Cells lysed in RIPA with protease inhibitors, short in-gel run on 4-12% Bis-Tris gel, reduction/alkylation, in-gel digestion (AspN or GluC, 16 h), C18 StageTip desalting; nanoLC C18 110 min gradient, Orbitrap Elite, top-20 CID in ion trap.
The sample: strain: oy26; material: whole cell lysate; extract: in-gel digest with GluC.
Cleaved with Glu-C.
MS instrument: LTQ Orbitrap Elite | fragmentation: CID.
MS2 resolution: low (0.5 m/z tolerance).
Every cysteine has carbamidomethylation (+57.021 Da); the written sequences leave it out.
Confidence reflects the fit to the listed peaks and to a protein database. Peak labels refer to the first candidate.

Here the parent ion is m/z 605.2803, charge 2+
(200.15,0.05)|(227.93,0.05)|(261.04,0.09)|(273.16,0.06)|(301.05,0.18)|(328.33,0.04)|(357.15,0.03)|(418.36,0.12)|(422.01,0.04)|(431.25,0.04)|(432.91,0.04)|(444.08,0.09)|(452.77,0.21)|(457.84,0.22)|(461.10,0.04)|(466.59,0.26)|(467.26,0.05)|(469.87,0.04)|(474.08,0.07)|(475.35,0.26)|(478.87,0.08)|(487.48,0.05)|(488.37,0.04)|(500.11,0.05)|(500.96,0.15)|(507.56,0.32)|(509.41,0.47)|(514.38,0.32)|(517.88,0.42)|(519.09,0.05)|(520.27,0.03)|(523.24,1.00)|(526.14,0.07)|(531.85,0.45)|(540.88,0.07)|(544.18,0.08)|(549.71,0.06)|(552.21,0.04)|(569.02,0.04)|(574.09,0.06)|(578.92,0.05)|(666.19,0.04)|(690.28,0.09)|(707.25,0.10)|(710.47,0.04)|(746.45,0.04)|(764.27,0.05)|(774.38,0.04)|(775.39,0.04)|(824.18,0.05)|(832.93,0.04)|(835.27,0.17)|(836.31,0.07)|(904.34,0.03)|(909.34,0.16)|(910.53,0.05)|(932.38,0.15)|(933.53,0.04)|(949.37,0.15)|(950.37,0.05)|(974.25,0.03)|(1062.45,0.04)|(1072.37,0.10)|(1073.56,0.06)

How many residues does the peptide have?
10 residues.

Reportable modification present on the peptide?
Nope.

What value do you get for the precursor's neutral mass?
A neutral mass of 1208.546 Da follows from (m/z − 1.00728) × 2.

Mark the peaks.
261.04 y2 +LE, 666.19 y6, 909.34 y8 +KD, 1072.37 y9 +Y, 301.05 b2 +HY, 544.18 b4 +KD, 707.25 b5 +Y, 835.27 b7 +GA, 418.36 b7 2+, 949.37 b8 +N, 475.35 b8 2+, 1062.45 b9 +L, 531.85 b9 2+, 357.15 y3-H2O, 526.14 b4-H2O, 690.28 b5-NH3, 932.38 b8-NH3, 273.16 a2, 836.31 b7 isotope, 910.53 y8 isotope, 933.53 b8-NH3 isotope, 950.37 b8 isotope, 1073.56 y9 isotope

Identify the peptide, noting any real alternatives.
HYKDYGANLE, probability 99%

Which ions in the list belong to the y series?
y2, y6, y8 and y9.